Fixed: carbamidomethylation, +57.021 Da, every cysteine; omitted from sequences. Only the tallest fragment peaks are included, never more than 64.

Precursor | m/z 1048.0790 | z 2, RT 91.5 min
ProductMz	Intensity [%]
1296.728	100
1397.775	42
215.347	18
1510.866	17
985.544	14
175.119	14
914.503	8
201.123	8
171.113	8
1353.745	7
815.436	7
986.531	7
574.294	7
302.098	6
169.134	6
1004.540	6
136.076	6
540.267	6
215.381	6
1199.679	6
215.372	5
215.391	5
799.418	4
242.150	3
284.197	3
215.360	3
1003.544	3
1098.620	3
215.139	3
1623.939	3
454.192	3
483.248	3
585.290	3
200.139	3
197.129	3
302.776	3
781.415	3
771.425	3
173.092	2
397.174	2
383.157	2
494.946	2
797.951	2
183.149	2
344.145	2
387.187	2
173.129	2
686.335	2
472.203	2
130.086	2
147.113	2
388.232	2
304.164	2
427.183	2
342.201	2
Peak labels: 171.113: b2, 175.119: y1, 197.129: internal LT-H2O, 215.139: internal LT, 242.150: b3, 284.197: internal LAV, 302.098: internal AN(deam)D, 342.201: internal DLL, 344.145: internal N(deam)DL, 388.232: y4, 454.192: b5-H2O, 472.203: b5, 574.294: y6, 585.290: b6, 771.425: a8, 781.415: b8-H2O, 799.418: b8, 815.436: y8, 914.503: y9, 985.544: y10, 1098.620: y11, 1199.679: y12, 1296.728: y13, 1397.775: y14, 1510.866: y15, 1623.939: y16
Call: GLAN(deam)DLLTPTLAVQLGEAAAR (very high)
Molecular formula: C91H155N25O31; Share of listed intensity explained: 69%; Cleavages seen: 14 of 20; Neutral mass: 2094.143 Da

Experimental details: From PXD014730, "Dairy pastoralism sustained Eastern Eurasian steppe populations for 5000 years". Sample conditions: organism: Homo sapiens (ancient); material: dental calculus; extract: demineralized, SP3 protein extraction. Digestion was done with trypsin. Acquisition was done on Q Exactive.